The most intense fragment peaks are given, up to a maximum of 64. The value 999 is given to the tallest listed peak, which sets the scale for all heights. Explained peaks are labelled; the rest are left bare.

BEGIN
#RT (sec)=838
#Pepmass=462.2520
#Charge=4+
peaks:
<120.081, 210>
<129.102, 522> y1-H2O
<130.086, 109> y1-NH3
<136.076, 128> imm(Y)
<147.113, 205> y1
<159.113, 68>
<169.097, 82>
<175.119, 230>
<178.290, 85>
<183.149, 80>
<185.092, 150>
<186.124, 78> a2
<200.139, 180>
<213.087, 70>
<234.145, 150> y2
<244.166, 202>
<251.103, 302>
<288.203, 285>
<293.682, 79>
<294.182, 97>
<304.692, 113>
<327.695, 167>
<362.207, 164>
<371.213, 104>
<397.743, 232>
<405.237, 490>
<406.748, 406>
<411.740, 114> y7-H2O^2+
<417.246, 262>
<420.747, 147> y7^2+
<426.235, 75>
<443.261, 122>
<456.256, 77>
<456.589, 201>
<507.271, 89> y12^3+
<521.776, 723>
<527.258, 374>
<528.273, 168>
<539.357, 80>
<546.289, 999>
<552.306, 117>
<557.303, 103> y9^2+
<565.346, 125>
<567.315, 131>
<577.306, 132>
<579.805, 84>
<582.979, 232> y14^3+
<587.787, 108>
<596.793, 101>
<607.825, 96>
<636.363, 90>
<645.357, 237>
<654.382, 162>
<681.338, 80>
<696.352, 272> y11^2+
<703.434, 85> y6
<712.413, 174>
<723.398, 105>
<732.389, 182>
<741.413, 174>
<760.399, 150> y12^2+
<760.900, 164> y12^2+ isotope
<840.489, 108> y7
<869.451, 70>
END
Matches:
1. VNLKYDSWHKEVLSK | 99%
Modifications: none | Formula: C85H132N22O24 | Calculated monoisotopic mass: 1844.9785 Da | Mass error: +0.2 ppm | Explained intensity: 23% | Protein's organism: Mus musculus | Neutral mass: 1844.979 Da | Order taken from the database: N2-L3, Y5-D6, S7-W8, K10-L13

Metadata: Organism: Mus musculus. Protease for the digest: trypsin. The instrument was LTQ Orbitrap Elite, and the fragmentation method was HCD.